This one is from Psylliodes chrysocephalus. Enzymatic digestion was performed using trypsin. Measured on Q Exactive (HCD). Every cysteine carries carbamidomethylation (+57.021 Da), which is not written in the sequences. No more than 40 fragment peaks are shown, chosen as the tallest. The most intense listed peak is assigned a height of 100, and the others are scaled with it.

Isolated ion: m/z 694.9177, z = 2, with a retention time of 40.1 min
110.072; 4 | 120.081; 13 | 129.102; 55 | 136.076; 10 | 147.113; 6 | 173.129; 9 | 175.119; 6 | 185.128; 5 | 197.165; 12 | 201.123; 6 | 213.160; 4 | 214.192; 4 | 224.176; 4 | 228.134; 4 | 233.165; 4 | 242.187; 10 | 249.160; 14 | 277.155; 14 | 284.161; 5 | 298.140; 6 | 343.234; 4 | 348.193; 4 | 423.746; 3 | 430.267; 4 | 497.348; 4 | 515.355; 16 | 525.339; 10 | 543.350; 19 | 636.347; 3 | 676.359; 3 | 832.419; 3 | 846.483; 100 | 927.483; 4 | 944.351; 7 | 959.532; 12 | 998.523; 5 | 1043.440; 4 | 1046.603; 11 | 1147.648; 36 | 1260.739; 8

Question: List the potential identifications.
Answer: KITSIPIALYGGR
Assignment confidence: firm, 99%

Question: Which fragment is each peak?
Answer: 136.08 imm Y | 173.13 int(SI-CO) | 175.12 y1 | 185.13 int(IA) | 201.12 int(SI) | 214.19 a2 | 224.18 b2-H2O | 242.19 b2 | 249.16 int(LY-CO) | 277.16 int(LY) | 343.23 b3 | 348.19 int(ALY) | 423.75 y8²⁺ | 430.27 b4 | 515.36 a5 | 525.34 b5-H2O | 543.35 b5 | 636.35 y6 | 846.48 y8 | 1046.60 y10 | 1147.65 y11 | 1260.74 y12

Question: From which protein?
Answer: Isopropylmalate dehydrogenase-like domain-containing protein (PSYICH_LOCUS4458, A0A9P0CR28), residues 38 to 50.

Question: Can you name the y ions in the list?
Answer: y1, y6, y8, y10, y11 and y12.

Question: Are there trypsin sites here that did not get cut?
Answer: The missed-cleavage count is 1, with no cut after K1.

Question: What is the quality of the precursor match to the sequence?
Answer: m/z (calc) = 694.9166; error = +1.5 ppm.